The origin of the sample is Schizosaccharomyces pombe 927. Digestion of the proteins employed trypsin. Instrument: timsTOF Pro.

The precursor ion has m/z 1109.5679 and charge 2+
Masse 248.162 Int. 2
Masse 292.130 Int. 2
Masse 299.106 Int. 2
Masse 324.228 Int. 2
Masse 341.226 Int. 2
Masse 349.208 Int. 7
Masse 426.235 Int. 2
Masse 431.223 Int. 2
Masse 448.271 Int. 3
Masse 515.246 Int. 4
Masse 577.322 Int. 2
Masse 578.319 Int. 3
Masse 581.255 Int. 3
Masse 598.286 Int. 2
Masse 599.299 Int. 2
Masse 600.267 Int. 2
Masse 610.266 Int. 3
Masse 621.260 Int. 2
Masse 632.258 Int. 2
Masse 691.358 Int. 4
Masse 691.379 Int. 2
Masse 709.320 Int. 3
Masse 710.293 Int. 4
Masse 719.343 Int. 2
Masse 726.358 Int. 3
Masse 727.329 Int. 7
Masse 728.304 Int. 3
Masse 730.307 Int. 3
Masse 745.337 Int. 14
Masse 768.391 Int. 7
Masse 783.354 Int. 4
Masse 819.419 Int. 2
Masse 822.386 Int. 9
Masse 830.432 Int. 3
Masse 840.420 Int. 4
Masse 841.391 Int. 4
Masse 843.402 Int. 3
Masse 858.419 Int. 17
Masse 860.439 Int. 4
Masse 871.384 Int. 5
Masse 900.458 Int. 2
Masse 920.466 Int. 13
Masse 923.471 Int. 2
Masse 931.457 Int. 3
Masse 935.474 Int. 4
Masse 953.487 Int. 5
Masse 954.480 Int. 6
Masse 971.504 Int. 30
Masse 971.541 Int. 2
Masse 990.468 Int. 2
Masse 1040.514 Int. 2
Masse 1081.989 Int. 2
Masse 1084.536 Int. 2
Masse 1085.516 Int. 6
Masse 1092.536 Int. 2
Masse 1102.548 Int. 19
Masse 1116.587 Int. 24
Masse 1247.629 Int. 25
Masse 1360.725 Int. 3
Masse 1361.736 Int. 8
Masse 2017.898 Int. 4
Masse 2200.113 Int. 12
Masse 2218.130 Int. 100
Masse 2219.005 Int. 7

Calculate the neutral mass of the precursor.
Taking the proton mass 1.00728 off the m/z and then multiplying by 2 gives 2217.121 Da.

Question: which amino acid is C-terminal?
Lysine, K.

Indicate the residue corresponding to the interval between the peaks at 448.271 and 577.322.
That is a gap of 129.051, so it matches glutamate (E) (residue mass 129.043).

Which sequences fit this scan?
LNEASTELIMPVTQNEVTTK 0.99

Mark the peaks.
248.162 y2
349.208 y3
426.235 int. PVTQ
448.271 y4
515.246 b5
577.322 y5
598.286 b6-H2O
691.358 y6
727.329 b7-H2O
728.304 b7-NH3
745.337 b7
819.419 y7
841.391 b8-NH3
858.419 b8
920.466 y8
953.487 b9-H2O
954.480 b9-NH3
971.504 b9
1084.536 b10-H2O
1085.516 b10-NH3
1102.548 b10
1116.587 y10
1247.629 y11
1360.725 y12
2218.130 prec

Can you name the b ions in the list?
b5, b7, b8, b9 and b10.